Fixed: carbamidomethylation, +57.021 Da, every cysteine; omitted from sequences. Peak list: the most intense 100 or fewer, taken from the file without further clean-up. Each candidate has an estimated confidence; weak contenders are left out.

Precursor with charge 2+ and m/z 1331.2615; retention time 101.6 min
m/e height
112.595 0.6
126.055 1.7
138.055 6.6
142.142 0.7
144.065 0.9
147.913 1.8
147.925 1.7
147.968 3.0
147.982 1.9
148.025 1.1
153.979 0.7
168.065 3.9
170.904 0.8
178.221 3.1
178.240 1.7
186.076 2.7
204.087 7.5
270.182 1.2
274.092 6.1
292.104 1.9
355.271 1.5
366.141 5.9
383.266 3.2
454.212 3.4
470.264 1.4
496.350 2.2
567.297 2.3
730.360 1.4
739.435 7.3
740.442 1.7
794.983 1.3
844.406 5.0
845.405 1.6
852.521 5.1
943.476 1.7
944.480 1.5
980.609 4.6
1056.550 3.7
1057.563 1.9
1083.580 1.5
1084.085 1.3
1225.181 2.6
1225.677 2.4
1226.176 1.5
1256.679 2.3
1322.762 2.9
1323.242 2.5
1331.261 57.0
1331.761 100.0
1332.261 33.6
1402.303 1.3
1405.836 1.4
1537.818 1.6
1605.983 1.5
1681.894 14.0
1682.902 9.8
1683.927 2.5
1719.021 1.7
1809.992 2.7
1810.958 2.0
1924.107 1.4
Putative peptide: IVGLIQDLKPNTITVLVNYLCFK (0.99)
PTMs: only the fixed ones
Elemental formula: C124H205N29O33S
Explained intensity: 81%
Backbone bonds with an ion: 14 of 22
Observed mass: 2660.508 Da
Assignments: 454.21 [y(3)], 567.30 [y(4)], 730.36 [y(5)], 844.41 [y(6)], 943.48 [y(7)], 1056.55 [y(8)], 1256.68 [y(10)], 1681.89 [y(14)], 1809.99 [y(15)], 1083.58 [y(18)^2], 1225.18 [y(21)^2], 270.18 [b(3)], 383.27 [b(4)], 496.35 [b(5)], 739.44 [b(7)], 852.52 [b(8)], 980.61 [b(9)], 1405.84 [b(13)], 1605.98 [b(15)], 1719.02 [b(16)], 794.98 [b(15)-NH3^2], 355.27 [a(4)], 1322.76 [precursor-NH3^2], 1331.26 [precursor^2], 470.26 [internal LIQD], 740.44 [b(7)+i], 845.41 [y(6)+i], 944.48 [y(7)+i], 1084.09 [y(18)^2+i], 1225.68 [y(21)^2+i], 1226.18 [y(21)^2+2i], 1331.76 [precursor^2+i], 1332.26 [precursor^2+2i], 1682.90 [y(14)+i]

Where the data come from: Cleaved with trypsin. Peptides were fragmented with HCD and the spectra were recorded on Orbitrap Fusion Lumos.